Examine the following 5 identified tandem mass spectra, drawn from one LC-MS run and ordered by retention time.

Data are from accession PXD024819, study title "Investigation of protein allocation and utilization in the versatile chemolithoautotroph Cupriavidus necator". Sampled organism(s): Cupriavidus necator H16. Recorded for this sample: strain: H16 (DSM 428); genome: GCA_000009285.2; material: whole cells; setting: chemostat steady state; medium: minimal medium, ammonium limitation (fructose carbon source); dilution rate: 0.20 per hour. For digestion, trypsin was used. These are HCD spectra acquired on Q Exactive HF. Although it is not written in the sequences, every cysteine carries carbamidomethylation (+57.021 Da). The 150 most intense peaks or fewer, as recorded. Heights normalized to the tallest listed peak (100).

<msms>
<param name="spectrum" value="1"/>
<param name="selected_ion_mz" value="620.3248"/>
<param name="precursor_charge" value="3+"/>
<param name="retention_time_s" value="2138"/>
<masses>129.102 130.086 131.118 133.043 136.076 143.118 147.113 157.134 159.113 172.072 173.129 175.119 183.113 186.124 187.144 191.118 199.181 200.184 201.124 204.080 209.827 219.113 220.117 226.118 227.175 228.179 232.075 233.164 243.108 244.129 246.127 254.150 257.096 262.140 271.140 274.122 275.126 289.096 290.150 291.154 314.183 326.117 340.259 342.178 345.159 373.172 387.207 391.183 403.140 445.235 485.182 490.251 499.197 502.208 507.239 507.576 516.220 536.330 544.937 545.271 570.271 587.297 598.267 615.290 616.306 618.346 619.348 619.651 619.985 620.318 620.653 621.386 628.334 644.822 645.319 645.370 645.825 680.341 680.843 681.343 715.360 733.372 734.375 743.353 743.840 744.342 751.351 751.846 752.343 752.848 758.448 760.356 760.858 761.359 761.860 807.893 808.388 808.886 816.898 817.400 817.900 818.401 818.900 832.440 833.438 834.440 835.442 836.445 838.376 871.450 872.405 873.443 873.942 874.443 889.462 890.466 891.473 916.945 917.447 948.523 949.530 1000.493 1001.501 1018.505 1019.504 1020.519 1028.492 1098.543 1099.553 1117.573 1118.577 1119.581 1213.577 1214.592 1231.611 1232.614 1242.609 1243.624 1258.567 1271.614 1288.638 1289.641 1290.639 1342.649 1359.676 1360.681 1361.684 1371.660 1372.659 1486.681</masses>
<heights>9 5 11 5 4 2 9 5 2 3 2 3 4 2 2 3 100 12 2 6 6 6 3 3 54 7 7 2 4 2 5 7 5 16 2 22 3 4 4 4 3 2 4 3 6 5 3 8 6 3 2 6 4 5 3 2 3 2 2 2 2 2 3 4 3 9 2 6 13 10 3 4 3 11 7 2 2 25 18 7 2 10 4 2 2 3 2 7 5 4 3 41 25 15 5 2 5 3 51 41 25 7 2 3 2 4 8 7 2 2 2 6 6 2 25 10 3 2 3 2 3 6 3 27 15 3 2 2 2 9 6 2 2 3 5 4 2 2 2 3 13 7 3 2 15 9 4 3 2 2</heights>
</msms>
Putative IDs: {"IILCAGNVEGVDKVEDK": 0.99}
Matched peaks:
* 129.10 = y1-18
* 130.09 = y1-17
* 133.04 = Imm-C(cam)
* 147.11 = y1
* 172.07 = GN internal
* 199.18 = a2
* 200.18 = a2 M+1
* 204.08 = CA-28 internal
* 227.18 = b2
* 228.18 = b2 M+1
* 232.08 = CA internal
* 243.11 = AGN internal
* 244.13 = y2-18
* 246.13 = LC-28 internal
* 262.14 = y2
* 271.14 = GNV internal
* 274.12 = LC internal
* 275.13 = LC internal M+1
* 289.10 = CAG internal
* 340.26 = b3
* 342.18 = AGNV internal
* 345.16 = LCA internal
* 373.17 = y3-18
* 387.21 = ILC internal
* 391.18 = y3
* 403.14 = CAGN internal
* 445.24 = y8^2+
* 490.25 = y4
* 507.24 = y14^3+
* 507.58 = y14^3+ M+1
* 544.94 = y15^3+
* 545.27 = y15^3+ M+1
* 616.31 = y11^2+
* 618.35 = y5
* 619.35 = y5 M+1
* 644.82 = y12^2+
* 645.32 = y12^2+ M+1
* 645.83 = y12^2+ M+2
* 680.34 = y13^2+
* 680.84 = y13^2+ M+1
* 681.34 = y13^2+ M+2
* 715.36 = y6-18
* 733.37 = y6
* 734.38 = y6 M+1
* 751.35 = y14-18^2+
* 751.85 = y14-17^2+
* 752.34 = y14-17^2+ M+1
* 752.85 = y14-17^2+ M+2
* 760.36 = y14^2+
* 760.86 = y14^2+ M+1
* 761.36 = y14^2+ M+2
* 761.86 = y14^2+ M+3
* 807.89 = y15-18^2+
* 808.39 = y15-17^2+
* 808.89 = y15-17^2+ M+1
* 816.90 = y15^2+
* 817.40 = y15^2+ M+1
* 817.90 = y15^2+ M+2
* 818.40 = y15^2+ M+3
* 832.44 = y7
* 833.44 = y7 M+1
* 871.45 = y8-18
* 873.44 = y16^2+
* 873.94 = y16^2+ M+1
* 874.44 = y16^2+ M+2
* 889.46 = y8
* 890.47 = y8 M+1
* 891.47 = y8 M+2
* 1000.49 = y9-18
* 1001.50 = y9-18 M+1
* 1018.51 = y9
* 1019.50 = y9 M+1
* 1117.57 = y10
* 1118.58 = y10 M+1
* 1119.58 = y10 M+2
* 1214.59 = y11-17
* 1231.61 = y11
* 1232.61 = y11 M+1
* 1271.61 = y12-17
* 1288.64 = y12
* 1289.64 = y12 M+1
* 1290.64 = y12 M+2
* 1342.65 = y13-17
* 1359.68 = y13
* 1360.68 = y13 M+1
* 1361.68 = y13 M+2

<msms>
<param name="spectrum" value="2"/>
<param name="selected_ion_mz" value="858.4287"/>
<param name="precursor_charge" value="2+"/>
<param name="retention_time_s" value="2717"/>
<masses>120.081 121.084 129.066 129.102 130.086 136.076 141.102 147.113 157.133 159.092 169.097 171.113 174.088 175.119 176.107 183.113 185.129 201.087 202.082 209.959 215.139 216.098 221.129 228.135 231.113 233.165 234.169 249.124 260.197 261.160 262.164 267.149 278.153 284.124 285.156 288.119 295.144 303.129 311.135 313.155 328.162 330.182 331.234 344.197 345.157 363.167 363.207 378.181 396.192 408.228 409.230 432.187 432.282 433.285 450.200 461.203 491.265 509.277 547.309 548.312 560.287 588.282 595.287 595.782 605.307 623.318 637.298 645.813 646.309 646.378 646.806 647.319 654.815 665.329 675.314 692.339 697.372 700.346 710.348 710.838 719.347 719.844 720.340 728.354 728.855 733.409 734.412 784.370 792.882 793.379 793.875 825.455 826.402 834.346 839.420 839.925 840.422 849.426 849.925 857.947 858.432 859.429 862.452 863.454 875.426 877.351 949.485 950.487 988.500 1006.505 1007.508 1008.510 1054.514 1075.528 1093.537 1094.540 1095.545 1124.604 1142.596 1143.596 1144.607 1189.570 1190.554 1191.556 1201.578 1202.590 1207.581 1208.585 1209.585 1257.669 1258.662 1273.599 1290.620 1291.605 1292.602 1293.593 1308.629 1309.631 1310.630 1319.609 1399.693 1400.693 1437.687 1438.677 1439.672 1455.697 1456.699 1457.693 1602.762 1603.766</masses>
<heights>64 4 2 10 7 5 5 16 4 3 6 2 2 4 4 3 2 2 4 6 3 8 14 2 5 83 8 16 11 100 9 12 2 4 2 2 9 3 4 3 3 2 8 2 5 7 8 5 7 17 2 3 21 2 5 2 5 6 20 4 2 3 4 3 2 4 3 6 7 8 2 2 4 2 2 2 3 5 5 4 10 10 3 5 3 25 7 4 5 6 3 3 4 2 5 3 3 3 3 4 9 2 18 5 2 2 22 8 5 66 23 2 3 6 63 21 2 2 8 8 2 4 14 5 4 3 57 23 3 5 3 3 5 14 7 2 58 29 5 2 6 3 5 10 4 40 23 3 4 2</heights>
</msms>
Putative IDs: {"IFFTNSGSESVDTALK": 0.99}
Matched peaks:
* 120.08 = Imm-F
* 121.08 = Imm-F M+1
* 129.10 = y1-18
* 130.09 = y1-17
* 147.11 = y1
* 157.13 = AL-28 internal
* 174.09 = NS-28 internal
* 185.13 = AL internal
* 202.08 = NS internal
* 216.10 = TN internal
* 221.13 = FT-28 internal
* 231.11 = FT-18 internal
* 233.17 = a2
* 234.17 = a2 M+1
* 249.12 = FT internal
* 260.20 = y2
* 261.16 = b2
* 262.16 = b2 M+1
* 267.15 = FF-28 internal
* 288.12 = DTA internal
* 295.14 = FF internal
* 303.13 = TNS internal
* 331.23 = y3
* 345.16 = FTN-18 internal
* 363.17 = FTN internal
* 378.18 = FFT-18 internal
* 396.19 = FFT internal
* 408.23 = b3
* 409.23 = b3 M+1
* 432.28 = y4
* 433.29 = y4 M+1
* 450.20 = FTNS internal
* 491.27 = b4-18
* 509.28 = b4
* 547.31 = y5
* 548.31 = y5 M+1
* 595.29 = y12-18^2+
* 605.31 = b5-18
* 623.32 = b5
* 645.81 = y13-18^2+
* 646.31 = y13-17^2+
* 646.38 = y6
* 646.81 = y13-17^2+ M+1
* 654.82 = y13^2+
* 692.34 = b6-18
* 710.35 = b6
* 719.35 = y14-18^2+
* 719.84 = y14-17^2+
* 720.34 = y14-17^2+ M+1
* 728.35 = y14^2+
* 728.86 = y14^2+ M+1
* 733.41 = y7
* 734.41 = y7 M+1
* 792.88 = y15-18^2+
* 793.38 = y15-17^2+
* 793.88 = y15-17^2+ M+1
* 849.43 = parent-18^2+
* 849.93 = parent-18^2+ M+1
* 858.43 = parent^2+
* 862.45 = y8
* 863.45 = y8 M+1
* 949.49 = y9
* 950.49 = y9 M+1
* 988.50 = y10-18
* 1006.51 = y10
* 1007.51 = y10 M+1
* 1008.51 = y10 M+2
* 1075.53 = y11-18
* 1093.54 = y11
* 1094.54 = y11 M+1
* 1095.55 = y11 M+2
* 1189.57 = y12-18
* 1190.55 = y12-17
* 1191.56 = y12-17 M+1
* 1207.58 = y12
* 1208.59 = y12 M+1
* 1209.59 = y12 M+2
* 1290.62 = y13-18
* 1291.61 = y13-17
* 1292.60 = y13-17 M+1
* 1308.63 = y13
* 1309.63 = y13 M+1
* 1310.63 = y13 M+2
* 1437.69 = y14-18
* 1455.70 = y14
* 1456.70 = y14 M+1
* 1457.69 = y14 M+2
* 1602.76 = y15
* 1603.77 = y15 M+1
Likely interfering peptide: EAQQLGYAEADPTFDIEGVDAAHK (3+, m/z 859.07): b2 201.09, y8 826.40, y10 1054.51, y11 1201.58, y13 1399.69

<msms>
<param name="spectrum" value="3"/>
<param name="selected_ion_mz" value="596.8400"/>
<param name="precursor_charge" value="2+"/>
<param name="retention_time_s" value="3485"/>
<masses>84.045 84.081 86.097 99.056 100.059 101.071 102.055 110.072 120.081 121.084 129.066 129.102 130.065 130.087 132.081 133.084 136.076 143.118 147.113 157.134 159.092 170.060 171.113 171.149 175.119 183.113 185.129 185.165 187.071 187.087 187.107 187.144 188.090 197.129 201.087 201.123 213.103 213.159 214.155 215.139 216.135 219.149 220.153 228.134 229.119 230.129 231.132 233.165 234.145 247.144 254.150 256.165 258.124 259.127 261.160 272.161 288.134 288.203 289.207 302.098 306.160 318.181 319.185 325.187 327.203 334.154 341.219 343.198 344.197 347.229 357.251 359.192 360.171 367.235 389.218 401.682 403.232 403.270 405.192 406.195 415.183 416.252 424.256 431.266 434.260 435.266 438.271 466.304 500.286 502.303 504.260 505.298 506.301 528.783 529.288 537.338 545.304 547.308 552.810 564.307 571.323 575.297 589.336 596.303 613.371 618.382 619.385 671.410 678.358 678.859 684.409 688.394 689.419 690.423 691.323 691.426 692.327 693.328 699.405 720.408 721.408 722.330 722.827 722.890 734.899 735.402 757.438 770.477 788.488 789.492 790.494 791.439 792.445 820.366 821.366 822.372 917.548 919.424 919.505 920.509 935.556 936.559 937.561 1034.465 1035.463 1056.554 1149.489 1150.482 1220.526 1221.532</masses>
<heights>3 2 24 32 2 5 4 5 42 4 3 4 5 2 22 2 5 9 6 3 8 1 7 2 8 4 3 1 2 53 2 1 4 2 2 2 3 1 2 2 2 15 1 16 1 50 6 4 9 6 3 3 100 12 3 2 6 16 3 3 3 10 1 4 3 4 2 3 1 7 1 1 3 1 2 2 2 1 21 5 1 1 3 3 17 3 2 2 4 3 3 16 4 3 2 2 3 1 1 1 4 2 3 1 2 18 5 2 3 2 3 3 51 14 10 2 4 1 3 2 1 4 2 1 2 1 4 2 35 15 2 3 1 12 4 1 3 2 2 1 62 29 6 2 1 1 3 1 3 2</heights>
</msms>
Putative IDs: {"AWFVALASLSK": 0.99}
Matched peaks:
* 84.08 = Imm-K-17
* 86.10 = Imm-L/I
* 120.08 = Imm-F
* 121.08 = Imm-F M+1
* 129.10 = y1-18
* 130.09 = y1-17
* 143.12 = VA-28 internal
* 147.11 = y1
* 157.13 = AL-28 internal
* 159.09 = Imm-W
* 171.11 = VA internal
* 183.11 = SL-18 internal
* 185.13 = AL internal
* 201.12 = SL internal
* 216.14 = y2-18
* 219.15 = FV-28 internal
* 220.15 = FV-28 internal M+1
* 230.13 = a2
* 231.13 = a2 M+1
* 234.15 = y2
* 247.14 = FV internal
* 254.15 = LAS-18 internal
* 256.17 = ALA internal
* 258.12 = b2
* 259.13 = b2 M+1
* 272.16 = LAS internal
* 306.16 = WF-28 internal
* 318.18 = FVA internal
* 319.19 = FVA internal M+1
* 334.15 = WF internal
* 343.20 = ALAS internal
* 347.23 = y3
* 359.19 = ASLS internal
* 405.19 = b3
* 406.20 = b3 M+1
* 416.25 = y4-18
* 431.27 = FVAL internal
* 434.26 = y4
* 435.27 = y4 M+1
* 504.26 = b4
* 505.30 = y5
* 506.30 = y5 M+1
* 552.81 = y10-17^2+
* 575.30 = b5
* 618.38 = y6
* 619.39 = y6 M+1
* 671.41 = y7-18
* 689.42 = y7
* 690.42 = y7 M+1
* 691.43 = y7 M+2
* 770.48 = y8-18
* 788.49 = y8
* 789.49 = y8 M+1
* 790.49 = y8 M+2
* 917.55 = y9-18
* 935.56 = y9
* 936.56 = y9 M+1
* 937.56 = y9 M+2

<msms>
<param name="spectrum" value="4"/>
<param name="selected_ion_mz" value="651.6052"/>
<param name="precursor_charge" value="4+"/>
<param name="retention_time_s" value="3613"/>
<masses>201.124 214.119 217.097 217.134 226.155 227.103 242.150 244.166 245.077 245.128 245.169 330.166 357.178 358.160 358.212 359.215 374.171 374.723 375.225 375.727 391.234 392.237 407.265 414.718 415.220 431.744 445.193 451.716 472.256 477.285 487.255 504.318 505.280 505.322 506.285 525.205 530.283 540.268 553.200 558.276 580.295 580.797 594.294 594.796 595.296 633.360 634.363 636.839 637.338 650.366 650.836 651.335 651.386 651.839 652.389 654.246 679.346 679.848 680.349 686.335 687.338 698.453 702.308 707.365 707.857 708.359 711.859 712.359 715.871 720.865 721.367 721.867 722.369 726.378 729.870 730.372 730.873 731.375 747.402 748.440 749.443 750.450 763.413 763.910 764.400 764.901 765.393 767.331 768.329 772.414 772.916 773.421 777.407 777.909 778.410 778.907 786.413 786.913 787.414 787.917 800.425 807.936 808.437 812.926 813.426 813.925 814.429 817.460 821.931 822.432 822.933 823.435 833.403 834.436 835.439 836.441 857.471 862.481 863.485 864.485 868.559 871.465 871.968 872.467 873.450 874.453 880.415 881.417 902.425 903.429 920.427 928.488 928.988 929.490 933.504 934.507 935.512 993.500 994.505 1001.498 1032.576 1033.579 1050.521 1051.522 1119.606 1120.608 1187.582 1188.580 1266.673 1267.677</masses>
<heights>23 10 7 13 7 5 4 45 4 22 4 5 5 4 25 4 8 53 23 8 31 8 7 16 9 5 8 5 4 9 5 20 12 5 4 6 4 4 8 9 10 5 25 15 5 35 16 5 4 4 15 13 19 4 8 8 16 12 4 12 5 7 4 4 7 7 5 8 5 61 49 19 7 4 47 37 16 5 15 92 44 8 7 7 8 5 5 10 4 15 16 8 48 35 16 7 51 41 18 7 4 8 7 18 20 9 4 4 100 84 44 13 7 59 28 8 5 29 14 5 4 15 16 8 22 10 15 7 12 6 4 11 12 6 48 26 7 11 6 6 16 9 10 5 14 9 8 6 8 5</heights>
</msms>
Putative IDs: {"ADDNHTLILGHIGTLAVNPFIFPK": 0.99}
Matched peaks:
* 214.12 = VN internal
* 217.13 = PF-28 internal
* 226.16 = y2-18
* 244.17 = y2
* 245.13 = PF internal
* 245.17 = y2 M+1
* 358.21 = PFI internal
* 359.22 = PFI internal M+1
* 374.72 = y6^2+
* 375.23 = y6^2+ M+1
* 375.73 = y6^2+ M+2
* 391.23 = y3
* 392.24 = y3 M+1
* 431.74 = y7^2+
* 472.26 = NPFI internal
* 504.32 = y4
* 505.28 = PFIF internal
* 505.32 = y4 M+1
* 506.29 = PFIF internal M+1
* 525.21 = a5
* 553.20 = b5
* 594.29 = b11^2+
* 594.80 = b11^2+ M+1
* 595.30 = b11^2+ M+2
* 654.25 = b6
* 679.35 = b13^2+
* 679.85 = b13^2+ M+1
* 680.35 = b13^2+ M+2
* 720.87 = b14-18^2+
* 721.37 = b14-18^2+ M+1
* 721.87 = b14-18^2+ M+2
* 722.37 = b14-18^2+ M+3
* 729.87 = b14^2+
* 730.37 = b14^2+ M+1
* 730.87 = b14^2+ M+2
* 731.38 = b14^2+ M+3
* 748.44 = y6
* 749.44 = y6 M+1
* 750.45 = y6 M+2
* 767.33 = b7
* 768.33 = b7 M+1
* 777.41 = b15-18^2+
* 777.91 = b15-18^2+ M+1
* 778.41 = b15-18^2+ M+2
* 778.91 = b15-18^2+ M+3
* 786.41 = b15^2+
* 786.91 = b15^2+ M+1
* 787.41 = b15^2+ M+2
* 787.92 = b15^2+ M+3
* 812.93 = b16-18^2+
* 813.43 = b16-18^2+ M+1
* 813.93 = b16-18^2+ M+2
* 814.43 = b16-18^2+ M+3
* 821.93 = b16^2+
* 822.43 = b16^2+ M+1
* 822.93 = b16^2+ M+2
* 823.44 = b16^2+ M+3
* 862.48 = y7
* 863.49 = y7 M+1
* 864.49 = y7 M+2
* 871.47 = b17^2+
* 871.97 = b17^2+ M+1
* 872.47 = b17^2+ M+2
* 880.42 = b8
* 881.42 = b8 M+1
* 928.49 = b18^2+
* 928.99 = b18^2+ M+1
* 929.49 = b18^2+ M+2
* 993.50 = b9
* 994.51 = b9 M+1
* 1050.52 = b10
* 1051.52 = b10 M+1
* 1187.58 = b11
* 1188.58 = b11 M+1
* 1266.67 = y23^2+

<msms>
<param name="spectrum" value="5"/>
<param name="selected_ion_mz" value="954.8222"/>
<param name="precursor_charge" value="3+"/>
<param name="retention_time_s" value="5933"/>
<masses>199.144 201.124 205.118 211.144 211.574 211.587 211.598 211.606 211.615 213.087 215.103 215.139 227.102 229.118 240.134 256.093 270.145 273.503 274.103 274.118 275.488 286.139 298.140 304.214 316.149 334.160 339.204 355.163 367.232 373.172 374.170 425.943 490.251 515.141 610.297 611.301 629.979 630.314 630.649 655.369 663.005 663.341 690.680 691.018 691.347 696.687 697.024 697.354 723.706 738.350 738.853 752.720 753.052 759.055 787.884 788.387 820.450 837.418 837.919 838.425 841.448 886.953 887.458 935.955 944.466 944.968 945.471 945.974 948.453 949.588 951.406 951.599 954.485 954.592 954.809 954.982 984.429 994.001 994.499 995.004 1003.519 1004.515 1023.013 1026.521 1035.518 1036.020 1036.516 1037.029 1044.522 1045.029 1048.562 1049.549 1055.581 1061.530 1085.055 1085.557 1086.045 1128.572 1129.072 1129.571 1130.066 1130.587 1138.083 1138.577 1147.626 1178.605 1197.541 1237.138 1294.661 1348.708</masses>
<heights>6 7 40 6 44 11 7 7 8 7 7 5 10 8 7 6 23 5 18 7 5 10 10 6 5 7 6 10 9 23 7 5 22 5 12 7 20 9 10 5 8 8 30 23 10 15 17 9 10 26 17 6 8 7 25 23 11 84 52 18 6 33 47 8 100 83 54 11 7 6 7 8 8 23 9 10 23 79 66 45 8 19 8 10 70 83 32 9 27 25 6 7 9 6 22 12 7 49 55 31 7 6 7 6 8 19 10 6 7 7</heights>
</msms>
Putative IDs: {"M(ox)VGDHPVSVALHTDVVVDVTVSVVGESV": 0.90}
Matched peaks:
* 199.14 = VV internal
* 201.12 = VT internal
* 205.12 = y2
* 215.10 = DV internal
* 240.13 = b3-64
* 256.09 = GES-18 internal
* 274.10 = GES internal
* 286.14 = VGE internal
* 316.15 = y3-18
* 334.16 = y3
* 355.16 = b4-64
* 373.17 = y4-18
* 490.25 = y5
* 738.35 = b14^2+
* 738.85 = b14^2+ M+1
* 787.88 = b15^2+
* 788.39 = b15^2+ M+1
* 837.42 = b16^2+
* 837.92 = b16^2+ M+1
* 838.43 = b16^2+ M+2
* 886.95 = b17^2+
* 887.46 = b17^2+ M+1
* 944.47 = b18^2+
* 944.97 = b18^2+ M+1
* 945.47 = b18^2+ M+2
* 945.97 = b18^2+ M+3
* 994.00 = b19^2+
* 994.50 = b19^2+ M+1
* 995.00 = b19^2+ M+2
* 1035.52 = b20-18^2+
* 1036.02 = b20-18^2+ M+1
* 1036.52 = b20-18^2+ M+2
* 1044.52 = b20^2+
* 1045.03 = b20^2+ M+1
* 1085.06 = b21-18^2+
* 1085.56 = b21-18^2+ M+1
* 1128.57 = b22-18^2+
* 1129.07 = b22-18^2+ M+1
* 1129.57 = b22-18^2+ M+2
* 1130.07 = b22-18^2+ M+3